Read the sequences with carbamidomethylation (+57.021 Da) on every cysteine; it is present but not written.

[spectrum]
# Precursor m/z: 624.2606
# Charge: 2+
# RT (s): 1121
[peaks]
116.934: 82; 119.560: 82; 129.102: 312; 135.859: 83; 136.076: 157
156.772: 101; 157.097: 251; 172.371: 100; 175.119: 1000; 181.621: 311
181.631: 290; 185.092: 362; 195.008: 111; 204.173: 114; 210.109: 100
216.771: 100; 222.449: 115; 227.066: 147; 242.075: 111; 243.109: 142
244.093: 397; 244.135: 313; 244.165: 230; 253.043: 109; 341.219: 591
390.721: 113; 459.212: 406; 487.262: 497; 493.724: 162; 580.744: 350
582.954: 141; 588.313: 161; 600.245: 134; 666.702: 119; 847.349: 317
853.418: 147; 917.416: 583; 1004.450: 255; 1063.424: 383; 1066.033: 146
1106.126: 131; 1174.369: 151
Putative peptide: SPSEDDM[+15.9949]EPPK (very high, 99%)
Elemental formula: C50H78N12O23S
Error: +3.4 ppm
Share of listed intensity explained: 28%
Residues the ladder does not order: S3-E4, D5-E8, P10-K11
Peaks accounted for: 244.165 is y2 +PK, 341.219 is y3 +P, 847.349 is y7, 1063.424 is y9 +SE, 580.744 is y10++ +P, 185.092 is b2 +SP, 129.102 is y1-H2O, 157.097 is a2

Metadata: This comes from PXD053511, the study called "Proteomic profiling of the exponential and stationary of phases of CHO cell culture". Organism(s): Cricetulus griseus. Enzyme used for proteolysis: trypsin. Spectra from Orbitrap Eclipse, fragmentation method HCD.